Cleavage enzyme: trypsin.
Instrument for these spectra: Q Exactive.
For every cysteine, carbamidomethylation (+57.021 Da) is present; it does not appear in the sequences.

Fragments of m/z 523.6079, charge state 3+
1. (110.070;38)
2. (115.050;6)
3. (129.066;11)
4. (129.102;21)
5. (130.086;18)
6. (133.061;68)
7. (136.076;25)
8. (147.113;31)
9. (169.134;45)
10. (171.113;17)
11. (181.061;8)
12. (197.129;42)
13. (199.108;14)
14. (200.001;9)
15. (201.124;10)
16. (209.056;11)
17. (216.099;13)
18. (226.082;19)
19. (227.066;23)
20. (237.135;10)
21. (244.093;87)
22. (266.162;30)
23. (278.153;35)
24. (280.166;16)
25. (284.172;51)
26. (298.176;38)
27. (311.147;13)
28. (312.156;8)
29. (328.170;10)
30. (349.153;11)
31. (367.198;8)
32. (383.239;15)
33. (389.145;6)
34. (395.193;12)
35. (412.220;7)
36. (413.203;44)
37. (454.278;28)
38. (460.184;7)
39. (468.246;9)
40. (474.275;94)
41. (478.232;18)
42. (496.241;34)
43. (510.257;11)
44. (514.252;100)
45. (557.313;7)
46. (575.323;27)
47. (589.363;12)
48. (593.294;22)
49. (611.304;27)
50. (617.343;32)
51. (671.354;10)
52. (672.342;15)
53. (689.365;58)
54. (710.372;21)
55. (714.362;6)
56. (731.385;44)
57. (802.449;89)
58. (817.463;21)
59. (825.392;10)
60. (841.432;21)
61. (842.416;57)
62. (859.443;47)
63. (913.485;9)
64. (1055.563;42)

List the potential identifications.
TPVTDPVQNYAVHK (good, 95%)

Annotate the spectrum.
514.252 -> b5 | 842.416 -> y7-NH3 | 284.172 -> y2 | 859.443 -> y7 | 169.134 -> internal PV-CO | 413.203 -> internal PVTD | 731.385 -> y6 | 1055.563 -> y9 | 197.129 -> internal PV | 298.176 -> b3 | 110.070 -> immonium H | 496.241 -> b5-H2O | 617.343 -> y5 | 147.113 -> y1 | 266.162 -> y2-H2O | 454.278 -> y4 | 611.304 -> b6 | 136.076 -> immonium Y | 593.294 -> b6-H2O | 129.102 -> y1-H2O | 710.372 -> b7 | 130.086 -> y1-NH3 | 171.113 -> a2 | 280.166 -> b3-H2O | 383.239 -> y3 | 199.108 -> b2 | 510.257 -> internal PVTDP | 349.153 -> internal NYA | 237.135 -> internal VH | 201.124 -> internal VT | 312.156 -> internal DPV | 714.362 -> y6-NH3

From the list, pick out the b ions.
b2, b3, b5, b6 and b7.

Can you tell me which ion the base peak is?
Identity of m/z 514.252: b5 - the first 5 residues (TPVTD), charge 1+.

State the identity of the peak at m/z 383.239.
Identity of m/z 383.239: y3 - the last 3 residues (VHK), charge 1+.

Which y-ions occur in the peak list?
y1, y2, y3, y4, y5, y6, y7 and y9.